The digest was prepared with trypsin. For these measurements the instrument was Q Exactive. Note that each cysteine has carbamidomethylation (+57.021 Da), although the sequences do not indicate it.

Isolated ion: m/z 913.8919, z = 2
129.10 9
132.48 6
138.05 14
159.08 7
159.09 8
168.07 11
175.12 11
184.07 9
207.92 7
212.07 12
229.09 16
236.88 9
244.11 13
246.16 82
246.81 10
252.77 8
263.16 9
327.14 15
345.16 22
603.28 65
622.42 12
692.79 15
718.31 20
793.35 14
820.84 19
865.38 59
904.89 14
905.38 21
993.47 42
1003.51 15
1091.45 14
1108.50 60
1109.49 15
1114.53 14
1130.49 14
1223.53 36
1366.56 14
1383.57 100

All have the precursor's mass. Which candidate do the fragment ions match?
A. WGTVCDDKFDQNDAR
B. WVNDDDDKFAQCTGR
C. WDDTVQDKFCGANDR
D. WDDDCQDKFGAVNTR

Which one? A, WGTVCDDKFDQNDAR.

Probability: 99%
Annotated peaks:
159.08,internal GT
159.09,immonium W
175.12,y1
244.11,b2
246.16,y2
327.14,b3-H2O
345.16,b3
603.28,y5
718.31,y6
820.84,y14²⁺
865.38,y7
904.89,prec-H2O²⁺
905.38,prec-NH3²⁺
993.47,y8
1091.45,b9-H2O
1108.50,y9
1109.49,b9
1223.53,y10
1383.57,y11